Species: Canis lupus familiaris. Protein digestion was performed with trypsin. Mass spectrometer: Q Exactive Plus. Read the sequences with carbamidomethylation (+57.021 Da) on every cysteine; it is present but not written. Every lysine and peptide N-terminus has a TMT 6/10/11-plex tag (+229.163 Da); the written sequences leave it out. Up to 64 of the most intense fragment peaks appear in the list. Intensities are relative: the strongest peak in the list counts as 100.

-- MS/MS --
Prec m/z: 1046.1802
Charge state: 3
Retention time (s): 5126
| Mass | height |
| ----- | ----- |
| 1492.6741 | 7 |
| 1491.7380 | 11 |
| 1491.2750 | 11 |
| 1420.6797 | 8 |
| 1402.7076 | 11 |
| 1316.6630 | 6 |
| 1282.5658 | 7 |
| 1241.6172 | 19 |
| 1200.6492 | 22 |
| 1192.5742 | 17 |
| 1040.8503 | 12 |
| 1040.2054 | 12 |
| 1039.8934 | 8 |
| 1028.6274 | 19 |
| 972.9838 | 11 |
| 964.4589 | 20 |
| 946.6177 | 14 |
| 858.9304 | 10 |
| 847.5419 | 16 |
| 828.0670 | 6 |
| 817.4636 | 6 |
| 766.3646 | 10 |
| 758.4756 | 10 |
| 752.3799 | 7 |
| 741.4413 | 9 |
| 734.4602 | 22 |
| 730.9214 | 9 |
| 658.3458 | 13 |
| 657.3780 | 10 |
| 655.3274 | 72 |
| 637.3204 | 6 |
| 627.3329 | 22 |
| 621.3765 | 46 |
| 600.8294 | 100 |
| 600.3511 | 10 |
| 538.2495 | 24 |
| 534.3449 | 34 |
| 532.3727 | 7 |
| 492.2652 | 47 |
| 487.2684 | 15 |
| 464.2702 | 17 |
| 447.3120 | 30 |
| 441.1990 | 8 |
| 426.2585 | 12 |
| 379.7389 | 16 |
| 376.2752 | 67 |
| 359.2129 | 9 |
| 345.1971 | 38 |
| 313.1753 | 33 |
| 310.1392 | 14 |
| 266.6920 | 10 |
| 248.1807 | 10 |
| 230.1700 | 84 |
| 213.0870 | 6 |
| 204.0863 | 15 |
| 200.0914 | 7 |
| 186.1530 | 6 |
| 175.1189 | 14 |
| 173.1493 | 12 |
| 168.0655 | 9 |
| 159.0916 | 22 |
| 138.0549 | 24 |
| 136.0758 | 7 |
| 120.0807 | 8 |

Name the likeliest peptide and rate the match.
DFYPPDIDVEWQSN(+0.98)GQQEPERK
Probability: 0.99

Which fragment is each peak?
* 600.8294 = y8²⁺
* 230.1700 = intact tag
* 655.3274 = b3
* 376.2752 = y1
* 492.2652 = b2
* 345.1971 = b1
* 538.2495 = int(PPDID)
* 1200.6492 = y8
* 627.3329 = a3
* 159.0916 = immonium W
* 964.4589 = b6
* 1192.5742 = b8
* 464.2702 = a2
* 379.7389 = y4²⁺
* 310.1392 = int(PPD)
* 658.3458 = y9²⁺
* 972.9838 = y14²⁺
* 1402.7076 = y10
* 758.4756 = y4
* 266.6920 = y2²⁺
* 858.9304 = y12²⁺
* 741.4413 = y4-NH3
* 1420.6797 = b10
* 441.1990 = int(PDID)
* 120.0807 = immonium F
* 752.3799 = b4
* 532.3727 = y2
* 136.0758 = immonium Y
* 637.3204 = b3-H2O
* 828.0670 = y19³⁺
* 213.0870 = int(PD)